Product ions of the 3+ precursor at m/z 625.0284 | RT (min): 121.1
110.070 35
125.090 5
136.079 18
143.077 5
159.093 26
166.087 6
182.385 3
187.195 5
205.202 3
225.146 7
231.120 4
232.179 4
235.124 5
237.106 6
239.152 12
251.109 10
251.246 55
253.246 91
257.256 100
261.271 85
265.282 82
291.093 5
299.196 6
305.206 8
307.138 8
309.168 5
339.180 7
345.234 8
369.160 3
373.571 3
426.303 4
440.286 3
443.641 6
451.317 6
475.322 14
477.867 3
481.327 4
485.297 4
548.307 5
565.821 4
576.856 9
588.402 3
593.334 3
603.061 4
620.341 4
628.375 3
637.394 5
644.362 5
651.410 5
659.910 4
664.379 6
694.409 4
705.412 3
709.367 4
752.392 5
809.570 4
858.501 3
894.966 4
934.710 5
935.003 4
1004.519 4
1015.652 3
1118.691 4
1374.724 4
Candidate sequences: {"[TMTpro]-VALYETPTGWK[TMTpro]": "fairly high, 90%"}
Monoisotopic mass: 1872.0642 Da
Error: -0.5 ppm
Bond coverage: 5 of 10
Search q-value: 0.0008
Observed mass: 1872.063 Da
Order taken from the database: V1-A2, Y4-T8
Explained peaks: y1 +K[TMTpro] (451.32); y2 +W (637.39); y3 +G (694.41); b2 +[TMTpro]-VA (475.32); b3 +L (588.40); immonium W (159.09)

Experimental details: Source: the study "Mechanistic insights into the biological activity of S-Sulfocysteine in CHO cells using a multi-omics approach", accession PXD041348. Material from Cricetulus griseus was analysed. Recorded for this sample: run type: fraction series; strain: CHO-K1 GS; material: cells; extract: tryptic peptides, high pH reversed-phase fraction; fraction: fraction 4. Cleaved with trypsin. Source instrument: timsTOF Pro.